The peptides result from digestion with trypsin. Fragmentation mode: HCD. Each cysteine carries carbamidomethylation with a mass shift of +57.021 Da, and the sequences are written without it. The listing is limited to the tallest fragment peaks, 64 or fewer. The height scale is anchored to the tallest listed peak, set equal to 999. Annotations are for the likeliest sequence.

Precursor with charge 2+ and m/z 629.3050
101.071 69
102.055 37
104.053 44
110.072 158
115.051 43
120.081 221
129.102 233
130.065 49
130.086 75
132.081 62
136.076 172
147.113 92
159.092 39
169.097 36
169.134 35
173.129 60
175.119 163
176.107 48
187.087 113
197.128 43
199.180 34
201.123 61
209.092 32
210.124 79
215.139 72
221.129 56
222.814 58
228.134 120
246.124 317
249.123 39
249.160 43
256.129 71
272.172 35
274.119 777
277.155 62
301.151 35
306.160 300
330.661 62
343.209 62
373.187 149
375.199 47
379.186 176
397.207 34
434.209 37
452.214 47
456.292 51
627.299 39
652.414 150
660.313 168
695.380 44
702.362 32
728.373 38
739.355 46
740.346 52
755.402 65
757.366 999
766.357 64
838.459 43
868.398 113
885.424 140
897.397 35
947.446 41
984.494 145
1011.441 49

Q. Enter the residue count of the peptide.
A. 11 residues.

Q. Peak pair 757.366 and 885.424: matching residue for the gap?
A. The gap comes to 128.058. The residue that fits is glutamine (Q), residue mass 128.059.

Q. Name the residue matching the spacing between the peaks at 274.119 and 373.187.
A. A residue mass of 99.068, that of valine (V), matches the observed gap of 99.068.

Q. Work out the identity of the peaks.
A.
101.07  imm Q
104.05  imm M
159.09  imm W
169.10  int(PA)
175.12  y1
228.13  int(VQ)
246.12  a2
274.12  b2
306.16  y2
330.66  y6++
373.19  b3
379.19  y7++
434.21  y8-H2O++
452.21  int(PPAAD)
660.31  y6
739.36  y7-H2O
740.35  y7-NH3
757.37  y7
868.40  y8-NH3
885.42  y8
984.49  y9

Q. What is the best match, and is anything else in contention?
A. SWVQPPAADMR (0.99)

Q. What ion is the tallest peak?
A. Assignment for m/z 757.366: y7, i.e. the last 7 residues (PPAADMR), charge 1+.

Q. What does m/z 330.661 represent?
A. What appears at m/z 330.661 is y6++, namely the last 6 residues (PAADMR), charge 2+.

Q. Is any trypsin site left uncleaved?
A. Missed cleavages: none.